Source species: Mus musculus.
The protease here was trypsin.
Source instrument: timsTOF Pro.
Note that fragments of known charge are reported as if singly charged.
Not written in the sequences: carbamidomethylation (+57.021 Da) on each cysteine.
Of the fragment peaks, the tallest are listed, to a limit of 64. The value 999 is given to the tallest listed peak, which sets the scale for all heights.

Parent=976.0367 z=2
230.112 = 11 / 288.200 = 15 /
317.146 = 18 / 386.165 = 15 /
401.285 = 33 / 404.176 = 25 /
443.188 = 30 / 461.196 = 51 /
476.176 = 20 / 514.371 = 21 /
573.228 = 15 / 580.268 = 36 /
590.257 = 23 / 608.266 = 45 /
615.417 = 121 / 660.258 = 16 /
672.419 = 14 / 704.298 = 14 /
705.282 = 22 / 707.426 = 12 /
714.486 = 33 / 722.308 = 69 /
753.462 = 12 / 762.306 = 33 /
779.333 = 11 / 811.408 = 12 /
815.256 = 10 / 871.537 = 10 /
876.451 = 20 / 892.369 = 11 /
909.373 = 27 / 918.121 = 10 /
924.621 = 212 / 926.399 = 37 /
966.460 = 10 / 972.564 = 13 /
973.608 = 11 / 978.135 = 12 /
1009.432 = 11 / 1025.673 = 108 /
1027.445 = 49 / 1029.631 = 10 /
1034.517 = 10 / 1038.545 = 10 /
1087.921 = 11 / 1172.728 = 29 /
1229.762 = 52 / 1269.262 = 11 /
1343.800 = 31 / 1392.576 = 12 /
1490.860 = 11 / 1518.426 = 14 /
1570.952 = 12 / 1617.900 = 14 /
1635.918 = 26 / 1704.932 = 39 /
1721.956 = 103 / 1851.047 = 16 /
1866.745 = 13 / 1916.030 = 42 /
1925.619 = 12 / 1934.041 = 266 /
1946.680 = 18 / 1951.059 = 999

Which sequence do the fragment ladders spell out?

Taking the precursor at m/z 976.0367 with its charge of 2+, we get a neutral mass of 1950.059 Da.

The y series goes from the C-terminus, and its starting value is water plus a proton (19.018):
y2 288.200: +269.182 = a gap, perhaps L/I + R
y3 401.285: +113.085 = L/I
y4 514.371: +113.086 = L/I
y5 615.417: +101.046 = T
y6 714.486: +99.069 = V
y8 924.621: +210.135 = a gap, perhaps L/I + P
y9 1025.673: +101.052 = T
y10 1172.728: +147.055 = F
y11 1229.762: +57.034 = G
y12 1343.800: +114.038 = N
y13 1490.860: +147.060 = F
y? 1721.956: +231.096 = residues left unassigned
Step from the last y ion to MH+: 229.11 = a gap, perhaps Q + T

Beginning at a proton (1.007), read the b ions from the N-terminus:
b2 230.112: +229.105 = a gap, perhaps Q + T
b3 317.146: +87.034 = S
b4 404.176: +87.030 = S
b5 461.196: +57.020 = G
b6 608.266: +147.070 = F
b7 722.308: +114.042 = N
b8 779.333: +57.025 = G
b9 926.399: +147.066 = F
b10 1027.445: +101.046 = T

Combined: (229.105 Da)SSGFNGFT(210.135 Da)VTLL(269.182 Da). These steps give only the mass of each gap. Read L as L or I.

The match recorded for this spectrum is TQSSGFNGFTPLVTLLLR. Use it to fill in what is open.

- TQ: calculated 229.106, observed 229.105
- PL: calculated 210.137, observed 210.135
- LR: calculated 269.185, observed 269.182
Total: 1950.057 Da calculated, 1950.059 Da from the precursor.

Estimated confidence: 0.99
Annotation: b2 230.112 | y2 288.200 | b3 317.146 | b4-H2O 386.165 | y3 401.285 | b4 404.176 | b5-H2O 443.188 | b5 461.196 | y4 514.371 | a6 580.268 | b6-H2O 590.257 | b6 608.266 | y5 615.417 | b7-H2O 704.298 | b7-NH3 705.282 | y6 714.486 | b7 722.308 | b8-NH3 762.306 | b8 779.333 | b9-NH3 909.373 | y8 924.621 | b9 926.399 | b10-H2O 1009.432 | y9 1025.673 | b10 1027.445 | y10 1172.728 | y11 1229.762 | y12 1343.800 | y13 1490.860 | y15-NH3 1617.900 | y16-NH3 1704.932 | y16 1721.956 | precursor 1951.059